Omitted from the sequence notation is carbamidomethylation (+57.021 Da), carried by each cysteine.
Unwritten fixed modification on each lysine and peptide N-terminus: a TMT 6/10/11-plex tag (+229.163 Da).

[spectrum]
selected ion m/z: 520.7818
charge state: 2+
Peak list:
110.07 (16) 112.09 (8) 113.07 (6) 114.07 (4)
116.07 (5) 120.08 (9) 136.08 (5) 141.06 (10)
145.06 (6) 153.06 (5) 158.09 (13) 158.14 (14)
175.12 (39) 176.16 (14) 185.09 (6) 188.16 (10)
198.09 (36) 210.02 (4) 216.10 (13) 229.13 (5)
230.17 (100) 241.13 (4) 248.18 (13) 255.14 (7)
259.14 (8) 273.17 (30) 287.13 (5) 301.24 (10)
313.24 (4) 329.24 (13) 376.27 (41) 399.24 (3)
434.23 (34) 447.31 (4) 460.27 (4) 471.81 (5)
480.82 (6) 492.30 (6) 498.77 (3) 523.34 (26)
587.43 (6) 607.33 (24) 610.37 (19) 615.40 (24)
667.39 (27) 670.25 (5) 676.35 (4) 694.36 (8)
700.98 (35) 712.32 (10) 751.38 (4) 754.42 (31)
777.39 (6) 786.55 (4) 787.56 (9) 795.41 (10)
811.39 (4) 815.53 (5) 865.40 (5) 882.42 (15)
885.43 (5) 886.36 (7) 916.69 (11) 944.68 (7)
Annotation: y1 = 175.12; y4 = 434.23; y6 = 712.32; b1 = 329.24; b2 = 492.30; b3 = 607.33; b4 = 694.36; b5 = 795.41; y1-NH3 = 158.09; y2-NH3 = 229.13; b4-H2O = 676.35; b5-H2O = 777.39; a1 = 301.24; imm R-NH3 = 112.09; imm Y = 136.08; whole tag = 230.17
Rank 1: VYDSTAR, probability 0.99
Modifications: only the fixed ones; Formula: C42[13C]4H74N11[15N]O15; Precursor mass error: -1.0 ppm; Matched intensity: 35%; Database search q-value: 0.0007; From protein: Ribonucleoside-diphosphate reductase (NEMVEDRAFT_v1g158066, A7RFW8); Residues: 288-294; Observed mass: 1039.549 Da

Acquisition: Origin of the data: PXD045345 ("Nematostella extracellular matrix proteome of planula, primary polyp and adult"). In terms of species, the sample is from Nematostella vectensis. Experimental condition: material: decellularized mesoglea (extracellular matrix). enzyme=trypsin. The mass spectrometer used for acquisition was Q Exactive.